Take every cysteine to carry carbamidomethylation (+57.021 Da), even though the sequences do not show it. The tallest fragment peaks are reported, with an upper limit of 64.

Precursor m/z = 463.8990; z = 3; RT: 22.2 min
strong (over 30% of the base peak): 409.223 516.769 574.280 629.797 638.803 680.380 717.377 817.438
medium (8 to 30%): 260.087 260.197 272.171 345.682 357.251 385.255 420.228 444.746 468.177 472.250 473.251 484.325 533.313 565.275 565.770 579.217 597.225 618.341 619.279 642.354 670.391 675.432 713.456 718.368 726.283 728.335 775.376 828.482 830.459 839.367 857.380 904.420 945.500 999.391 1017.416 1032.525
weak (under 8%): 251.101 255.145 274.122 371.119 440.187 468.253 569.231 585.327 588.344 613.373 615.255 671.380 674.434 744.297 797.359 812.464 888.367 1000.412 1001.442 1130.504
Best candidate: IEDSGAHFLCIK
Match confidence: almost certain, 99%
Lower-ranked matches: none found
Mods: only the fixed ones | Molecular formula: C61H96N16O19S | Precursor error: -0.5 ppm | Matched intensity: 56% | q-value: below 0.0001 | Taxon: Myxococcus xanthus | Measured neutral mass: 1388.675 Da | Stretches of unproven order: I11-K12
Fragment ions: y2 = 260.197 | y3 = 420.228 | y4 = 533.313 | y5 = 680.380 | y6 = 817.438 | y6^2+ = 409.223 | y7^2+ = 444.746 | y8 = 945.500 | y8^2+ = 473.251 | y9 = 1032.525 | y9^2+ = 516.769 | y10^2+ = 574.280 | y11^2+ = 638.803 | b8 = 857.380 | b10 = 1130.504 | y10-H2O^2+ = 565.275 | y10-NH3^2+ = 565.770 | y11-H2O^2+ = 629.797 | b8-H2O = 839.367 | int(DSG) = 260.087 | int(LC) = 274.122

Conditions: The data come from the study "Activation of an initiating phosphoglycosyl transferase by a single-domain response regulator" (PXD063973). organism=Myxococcus xanthus DK 1622. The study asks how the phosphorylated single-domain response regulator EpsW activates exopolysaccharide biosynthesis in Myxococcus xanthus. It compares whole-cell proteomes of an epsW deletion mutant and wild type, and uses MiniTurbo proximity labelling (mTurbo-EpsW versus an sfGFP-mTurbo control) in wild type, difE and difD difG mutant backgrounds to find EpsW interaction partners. Recorded for this sample: strain: DK1622 background; material: cells. Digestion of the proteins employed trypsin. Fragment spectra were generated by HCD and measured on Orbitrap Exploris 480.